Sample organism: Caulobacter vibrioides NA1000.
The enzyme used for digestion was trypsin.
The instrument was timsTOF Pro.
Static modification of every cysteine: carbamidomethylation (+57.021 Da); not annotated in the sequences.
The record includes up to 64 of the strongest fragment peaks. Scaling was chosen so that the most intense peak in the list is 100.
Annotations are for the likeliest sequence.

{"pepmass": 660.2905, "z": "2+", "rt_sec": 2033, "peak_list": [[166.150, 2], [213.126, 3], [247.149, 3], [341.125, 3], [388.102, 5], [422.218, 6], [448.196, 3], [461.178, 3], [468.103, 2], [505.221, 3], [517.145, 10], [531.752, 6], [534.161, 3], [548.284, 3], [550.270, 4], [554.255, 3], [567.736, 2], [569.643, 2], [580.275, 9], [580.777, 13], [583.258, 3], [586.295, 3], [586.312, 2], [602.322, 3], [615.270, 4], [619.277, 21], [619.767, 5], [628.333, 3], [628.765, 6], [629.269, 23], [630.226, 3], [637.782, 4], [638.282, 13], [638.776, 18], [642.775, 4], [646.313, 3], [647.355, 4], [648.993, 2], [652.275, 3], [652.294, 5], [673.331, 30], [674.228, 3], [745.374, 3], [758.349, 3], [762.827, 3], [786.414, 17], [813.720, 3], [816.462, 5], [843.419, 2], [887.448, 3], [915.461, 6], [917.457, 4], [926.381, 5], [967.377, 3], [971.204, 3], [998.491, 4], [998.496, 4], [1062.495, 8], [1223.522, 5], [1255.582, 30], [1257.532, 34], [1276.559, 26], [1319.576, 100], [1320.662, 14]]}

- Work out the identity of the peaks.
  531.752: y8²⁺; 534.161: b4; 580.275: y9²⁺; 583.258: b5-CH4SO; 586.295: y4; 673.331: y5; 786.414: y6; 915.461: y7; 998.496: y8-CH4SO; 1062.495: y8; 1319.576: precursor

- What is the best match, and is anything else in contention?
  CPM[Oxidation]ELSTYFR (0.99)

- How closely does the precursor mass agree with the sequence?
  The calculated value is m/z 660.2916, and the resulting error is -1.6 ppm.

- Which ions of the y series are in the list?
  y4, y5, y6, y7, y8 and y9.